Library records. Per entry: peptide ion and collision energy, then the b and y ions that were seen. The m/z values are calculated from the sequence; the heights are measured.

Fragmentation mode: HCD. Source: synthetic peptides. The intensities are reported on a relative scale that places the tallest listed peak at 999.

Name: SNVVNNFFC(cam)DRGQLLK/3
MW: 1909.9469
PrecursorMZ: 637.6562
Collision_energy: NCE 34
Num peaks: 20
147.113 597 y(1)
187.144 39 y(3)^2+
202.082 999 b(2)
260.197 245 y(2)
301.151 252 b(3)
373.281 46 y(3)
400.219 38 b(4)
495.263 48 y(8)^2+
514.262 48 b(5)
568.798 80 y(9)^2+
642.332 117 y(10)^2+
699.353 181 y(11)^2+
714.462 55 y(6)
756.375 358 y(12)^2+
805.909 284 y(13)^2+
855.443 117 y(14)^2+
989.520 171 y(8)
1136.588 181 y(9)
1283.656 41 y(10)
1397.699 47 y(11)

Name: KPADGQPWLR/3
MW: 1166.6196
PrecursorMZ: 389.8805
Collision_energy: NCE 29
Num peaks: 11
175.119 318 y(1)
226.155 94 b(2)
286.171 426 y(4)^2+
288.203 426 y(2)
297.192 92 b(3)
412.219 117 b(4)
469.241 218 b(5)
474.282 585 y(3)
571.335 999 y(4)
597.299 182 b(6)
694.352 12 b(7)

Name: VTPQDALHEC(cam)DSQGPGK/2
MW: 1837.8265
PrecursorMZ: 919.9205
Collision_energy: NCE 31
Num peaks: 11
201.123 32 b(2)
301.187 133 y(3)
358.208 135 y(4)
573.299 125 y(6)
819.862 999 y(15)^2+
848.357 51 y(8)
977.399 138 y(9)
1114.458 189 y(10)
1227.542 33 y(11)
1266.542 39 b(11)
1298.579 48 y(12)

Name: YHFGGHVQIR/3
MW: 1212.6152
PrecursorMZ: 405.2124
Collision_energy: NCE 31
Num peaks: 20
175.119 356 y(1)
258.169 28 y(4)^2+
288.203 197 y(2)
301.130 640 b(2)
326.698 468 y(5)^2+
350.154 77 b(6)^2+
355.209 219 y(6)^2+
383.720 590 y(7)^2+
416.262 887 y(3)
448.198 56 b(3)
457.254 587 y(8)^2+
463.717 14 b(8)^2+
515.330 999 y(4)
525.783 68 y(9)^2+
562.241 85 b(5)
652.389 71 y(5)
699.300 69 b(6)
709.410 135 y(6)
766.432 385 y(7)
913.500 126 y(8)

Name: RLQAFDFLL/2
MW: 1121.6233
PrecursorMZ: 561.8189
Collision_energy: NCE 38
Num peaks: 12
132.102 66 y(1)
235.148 3 b(4)^2+
245.186 40 y(2)
270.192 9 b(2)
308.682 2 b(5)^2+
366.195 2 b(6)^2+
398.251 31 b(3)
469.288 68 b(4)
616.357 34 b(5)
731.383 999 b(6)
878.452 254 b(7)
991.536 30 b(8)

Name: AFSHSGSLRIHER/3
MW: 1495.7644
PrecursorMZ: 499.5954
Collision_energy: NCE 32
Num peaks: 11
175.119 558 y(1)
219.113 267 b(2)
394.190 47 b(8)^2+
441.220 55 y(3)
484.275 160 y(8)^2+
527.791 561 y(9)^2+
554.305 42 y(4)
596.321 373 y(10)^2+
639.837 999 y(11)^2+
713.371 92 y(12)^2+
787.373 58 b(8)

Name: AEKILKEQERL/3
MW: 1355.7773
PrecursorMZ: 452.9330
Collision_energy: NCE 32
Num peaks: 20
132.102 26 y(1)
201.087 263 b(2)
273.156 6 y(4)^2+
288.203 97 y(2)
329.182 53 b(3)
337.677 8 y(5)^2+
401.725 509 y(6)^2+
406.747 34 b(7)^2+
417.246 207 y(3)
442.266 158 b(4)
458.267 571 y(7)^2+
514.809 552 y(8)^2+
545.304 405 y(4)
555.350 68 b(5)
578.856 999 y(9)^2+
643.377 211 y(10)^2+
674.347 705 y(5)
802.442 493 y(6)
915.526 436 y(7)
1028.610 121 y(8)

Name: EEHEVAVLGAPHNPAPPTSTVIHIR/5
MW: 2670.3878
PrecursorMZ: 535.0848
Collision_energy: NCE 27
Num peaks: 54
175.119 16 y(1)
213.135 5 y(3)^2+
269.677 13 y(4)^2+
288.203 15 y(2)
312.635 3 b(5)^2+
319.211 11 y(5)^2+
341.870 7 y(9)^3+
348.153 23 b(6)^2+
369.735 12 y(6)^2+
374.221 127 y(10)^3+
396.151 16 b(3)
397.688 28 b(7)^2+
413.251 25 y(7)^2+
425.262 52 y(3)
430.251 6 y(12)^3+
454.230 27 b(8)^2+
461.893 9 b(13)^3+
463.775 14 y(8)^2+
482.740 15 b(9)^2+
512.301 151 y(9)^2+
513.951 8 y(14)^3+
517.923 4 b(15)^3+
518.259 13 b(10)^2+
525.194 44 b(4)
538.346 99 y(4)
546.302 70 y(15)^3+
560.827 999 y(10)^2+
569.981 14 y(16)^3+
588.988 187 y(17)^3+
596.346 4 y(11)^2+
616.308 8 b(18)^3+
624.262 79 b(5)
626.683 86 y(18)^3+
635.315 6 b(12)^2+
637.414 41 y(5)
644.872 40 y(12)^2+
659.706 8 y(19)^3+
692.336 157 b(13)^2+
695.299 285 b(6)
701.894 10 y(13)^2+
738.462 32 y(6)
740.863 4 b(14)^2+
770.423 6 y(14)^2+
776.381 96 b(15)^2+
794.368 238 b(7)
818.950 9 y(15)^2+
825.494 49 y(7)
882.979 11 y(17)^2+
907.452 12 b(8)
926.542 40 y(8)
964.473 11 b(9)
1023.595 75 y(9)
1035.510 3 b(10)
1120.647 39 y(10)

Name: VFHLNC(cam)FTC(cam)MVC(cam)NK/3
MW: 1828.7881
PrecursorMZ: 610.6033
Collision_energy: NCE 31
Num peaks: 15
147.113 341 y(1)
261.156 315 y(2)
384.203 311 b(3)
386.184 109 b(6)^2+
406.167 69 y(6)^2+
421.186 766 y(3)
497.287 79 b(4)
510.242 108 b(8)^2+
520.255 777 y(4)
651.295 719 y(5)
771.361 577 b(6)
811.326 999 y(6)
912.374 574 y(7)
918.429 204 b(7)
1019.477 185 b(8)

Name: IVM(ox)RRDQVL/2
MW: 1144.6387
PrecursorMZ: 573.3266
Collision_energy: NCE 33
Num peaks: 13
132.102 134 y(1)
213.160 232 b(2)
231.170 124 y(2)
336.702 79 b(5)^2+
359.229 54 y(3)
393.733 139 y(6)^2+
394.216 999 b(6)^2+
458.245 145 b(7)^2+
467.250 121 y(7)^2+
507.779 108 b(8)^2+
516.296 68 b(4)
516.785 970 y(8)^2+
630.357 125 y(5)

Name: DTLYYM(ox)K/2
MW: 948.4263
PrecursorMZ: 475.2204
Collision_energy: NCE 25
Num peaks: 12
147.113 76 y(1)
217.082 373 b(2)
294.148 160 y(2)
310.641 6 y(4)^2+
330.166 74 b(3)
367.183 110 y(5)^2+
417.707 30 y(6)^2+
457.212 412 y(3)
493.229 30 b(4)
620.275 999 y(4)
733.359 746 y(5)
834.407 57 y(6)

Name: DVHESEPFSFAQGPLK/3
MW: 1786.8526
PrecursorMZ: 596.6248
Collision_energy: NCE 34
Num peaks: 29
147.113 371 y(1)
215.103 43 b(2)
260.197 85 y(2)
271.668 17 y(5)^2+
284.622 4 b(5)^2+
307.187 23 y(6)^2+
349.143 108 b(6)^2+
352.162 519 b(3)
357.250 421 y(3)
380.721 104 y(7)^2+
397.669 677 b(7)^2+
414.271 955 y(4)
424.237 24 y(8)^2+
471.204 47 b(8)^2+
481.204 520 b(4)
514.720 91 b(9)^2+
542.330 312 y(5)
546.298 69 y(10)^2+
568.236 287 b(5)
613.367 920 y(6)
623.772 7 b(11)^2+
697.279 999 b(6)
760.435 451 y(7)
794.332 161 b(7)
847.467 757 y(8)
941.400 80 b(8)
994.536 93 y(9)
1028.432 46 b(9)
1091.588 15 y(10)

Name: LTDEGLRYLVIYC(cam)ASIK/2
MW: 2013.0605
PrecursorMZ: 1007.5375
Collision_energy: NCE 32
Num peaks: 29
147.113 706 y(1)
215.139 73 b(2)
260.197 387 y(2)
347.229 526 y(3)
418.266 264 y(4)
531.285 55 b(9)^2+
578.297 270 y(5)
580.819 331 b(10)^2+
637.361 124 b(11)^2+
718.893 79 b(12)^2+
741.360 427 y(6)
778.437 188 y(13)^2+
785.415 160 b(7)
842.958 565 y(14)^2+
854.444 236 y(7)
877.943 74 b(15)^2+
948.479 129 b(8)
950.995 113 y(16)^2+
953.512 184 y(8)
1061.563 330 b(9)
1066.597 79 y(9)
1160.631 999 b(10)
1229.660 147 y(10)
1273.715 942 b(11)
1436.778 564 b(12)
1596.809 97 b(13)
1667.846 215 b(14)
1754.878 206 b(15)
1867.962 170 b(16)

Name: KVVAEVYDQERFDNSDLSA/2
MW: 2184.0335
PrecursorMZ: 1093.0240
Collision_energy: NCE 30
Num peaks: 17
177.087 106 y(2)
228.171 153 b(2)
327.239 381 b(3)
398.276 181 b(4)
527.319 341 b(5)
626.387 361 b(6)
789.451 220 b(7)
790.391 101 b(13)^2+
847.413 137 b(14)^2+
890.929 119 b(15)^2+
904.477 334 b(8)
948.442 999 b(16)^2+
1004.984 554 b(17)^2+
1024.469 240 y(9)
1048.500 581 b(18)^2+
1281.571 302 y(11)
1396.598 197 y(12)